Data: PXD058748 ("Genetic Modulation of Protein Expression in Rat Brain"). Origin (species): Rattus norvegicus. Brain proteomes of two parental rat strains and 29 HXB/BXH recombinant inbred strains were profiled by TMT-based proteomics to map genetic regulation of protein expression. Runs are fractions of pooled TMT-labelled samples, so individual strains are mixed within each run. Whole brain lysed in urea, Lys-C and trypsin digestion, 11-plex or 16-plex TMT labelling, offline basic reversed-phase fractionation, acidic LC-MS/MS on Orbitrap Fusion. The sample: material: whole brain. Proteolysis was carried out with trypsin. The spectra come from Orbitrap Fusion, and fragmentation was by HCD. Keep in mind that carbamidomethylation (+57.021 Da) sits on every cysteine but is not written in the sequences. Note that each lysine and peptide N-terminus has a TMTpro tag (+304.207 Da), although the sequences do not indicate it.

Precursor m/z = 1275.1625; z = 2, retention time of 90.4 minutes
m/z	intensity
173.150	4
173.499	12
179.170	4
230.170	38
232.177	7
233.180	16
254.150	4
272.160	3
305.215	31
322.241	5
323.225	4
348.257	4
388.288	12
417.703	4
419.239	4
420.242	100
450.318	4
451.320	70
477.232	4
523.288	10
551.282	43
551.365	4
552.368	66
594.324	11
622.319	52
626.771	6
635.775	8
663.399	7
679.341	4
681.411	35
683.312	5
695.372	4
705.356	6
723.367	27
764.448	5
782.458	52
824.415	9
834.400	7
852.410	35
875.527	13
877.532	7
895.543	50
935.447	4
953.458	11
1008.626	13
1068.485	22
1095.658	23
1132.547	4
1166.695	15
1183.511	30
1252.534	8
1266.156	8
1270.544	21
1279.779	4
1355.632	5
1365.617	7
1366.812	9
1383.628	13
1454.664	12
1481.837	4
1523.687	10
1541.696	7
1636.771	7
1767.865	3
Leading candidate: DMATETDDSLASILTETK
Conf.: high
Other contenders: none in contention
PTMs: only the fixed ones; Formula: C95[13C]14H183N21[15N]4O41S; Calculated monoisotopic mass: 2548.3075 Da; Error: +1.2 ppm; Matched intensity: 84%; Backbone bonds with an ion: 17 of 17; Source protein: Tudor and KH domain-containing protein (Tdrkh, A6K2Q7); Measured neutral mass: 2548.310 Da; Stretches of unproven order: none
Explained peaks: 254.15 internal SLA-H2O | 272.16 internal SLA | 305.22 cleaved tag | 420.24 b1 | 451.32 y1 | 523.29 a2 | 551.28 b2 | 552.37 y2 | 594.32 a3 | 622.32 b3 | 663.40 y3-H2O | 681.41 y3 | 695.37 a4 | 705.36 b4-H2O | 723.37 b4 | 764.45 y4-H2O | 782.46 y4 | 824.42 a5 | 834.40 b5-H2O | 852.41 b5 | 877.53 y5-H2O | 895.54 y5 | 935.45 b6-H2O | 953.46 b6 | 1008.63 y6 | 1068.49 b7 | 1095.66 y7 | 1166.70 y8 | 1183.51 b8 | 1252.53 b9-H2O | 1266.16 precursor-H2O++ | 1270.54 b9 | 1279.78 y9 | 1355.63 a10 | 1365.62 b10-H2O | 1366.81 y10 | 1383.63 b10 | 1454.66 b11 | 1481.84 y11 | 1523.69 b12-H2O | 1541.70 b12 | 1636.77 b13-H2O | 1767.87 b14